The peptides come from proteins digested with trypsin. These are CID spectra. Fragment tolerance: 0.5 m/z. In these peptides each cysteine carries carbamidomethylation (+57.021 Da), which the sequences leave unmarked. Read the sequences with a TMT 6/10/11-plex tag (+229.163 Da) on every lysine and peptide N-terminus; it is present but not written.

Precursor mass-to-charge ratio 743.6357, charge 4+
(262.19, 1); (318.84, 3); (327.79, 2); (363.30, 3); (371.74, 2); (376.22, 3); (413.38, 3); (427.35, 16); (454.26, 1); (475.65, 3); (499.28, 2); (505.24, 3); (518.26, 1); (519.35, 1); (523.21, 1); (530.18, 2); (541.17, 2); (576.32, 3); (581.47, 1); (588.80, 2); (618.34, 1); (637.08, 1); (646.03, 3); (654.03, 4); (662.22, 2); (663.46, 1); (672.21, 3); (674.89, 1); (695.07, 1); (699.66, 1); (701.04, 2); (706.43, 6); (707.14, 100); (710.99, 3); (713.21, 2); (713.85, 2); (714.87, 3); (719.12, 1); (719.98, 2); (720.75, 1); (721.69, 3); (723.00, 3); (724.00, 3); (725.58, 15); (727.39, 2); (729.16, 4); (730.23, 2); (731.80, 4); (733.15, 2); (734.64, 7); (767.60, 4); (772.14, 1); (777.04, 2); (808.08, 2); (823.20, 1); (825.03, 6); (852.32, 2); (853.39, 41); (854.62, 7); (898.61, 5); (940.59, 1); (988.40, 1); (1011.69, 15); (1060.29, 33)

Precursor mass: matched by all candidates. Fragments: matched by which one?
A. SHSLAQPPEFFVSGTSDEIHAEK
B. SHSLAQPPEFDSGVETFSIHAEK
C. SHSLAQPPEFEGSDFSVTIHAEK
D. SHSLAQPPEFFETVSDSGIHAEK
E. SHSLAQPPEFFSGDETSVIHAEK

SHSLAQPPEFDSGVETFSIHAEK, option B. b and y ions matched: 24 for A, 29 for B, 25 for C, 23 for D and 25 for E.

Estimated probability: 0.99
Fragment matches: y17^3 (707.14) | b6 (853.39) | y17^2 or y7 (1060.29) | b6^2 (427.35) | b5 (725.58) | y16^2 (1011.69) | y13^2 (825.03) | y14^2 (898.61) | b5^2 (363.30) | y2 (505.24) | y1 (376.22) | y3 (576.32) | y9^2 (646.03) | y4 (713.21) | b3 (541.17) | b9^2 (588.80) | b4^2 (327.79)